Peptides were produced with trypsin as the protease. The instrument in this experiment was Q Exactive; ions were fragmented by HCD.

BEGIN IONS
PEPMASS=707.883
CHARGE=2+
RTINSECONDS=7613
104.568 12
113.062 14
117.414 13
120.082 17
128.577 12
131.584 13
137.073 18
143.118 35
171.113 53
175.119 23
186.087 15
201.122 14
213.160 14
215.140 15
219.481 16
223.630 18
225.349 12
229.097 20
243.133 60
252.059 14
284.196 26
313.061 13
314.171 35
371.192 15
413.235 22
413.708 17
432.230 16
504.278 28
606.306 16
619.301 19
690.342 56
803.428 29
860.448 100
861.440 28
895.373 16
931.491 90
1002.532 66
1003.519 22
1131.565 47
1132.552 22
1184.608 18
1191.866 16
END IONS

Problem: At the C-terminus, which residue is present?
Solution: R (arginine).

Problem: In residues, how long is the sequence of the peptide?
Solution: 14 residues.

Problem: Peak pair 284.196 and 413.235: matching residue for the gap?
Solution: Difference 129.039, in line with glutamate (E) (residue mass 129.043).

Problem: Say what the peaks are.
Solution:
a2	143.12
b2	171.11
y1	175.12
TV internal	201.12
VI internal	213.16
IE-28 internal	215.14
IE internal	243.13
b3	284.20
IEA internal	314.17
b4	413.24
y4	504.28
y5	619.30
y6	690.34
y7	803.43
y8	860.45
y9	931.49
y10	1002.53
y11	1131.57

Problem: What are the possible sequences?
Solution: AVIEAAGLADTVER
Certainty: 99%
Could also be: none

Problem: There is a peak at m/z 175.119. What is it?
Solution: At m/z 175.119: y1, corresponding to the last residue (R), charge 1+.

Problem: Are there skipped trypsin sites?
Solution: Missed sites: 0.

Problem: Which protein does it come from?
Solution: FAS1 domain-containing protein (LOC112295742, A0A2K1IWT1), residues 89 to 102; it is shared, with other genes numbering 1.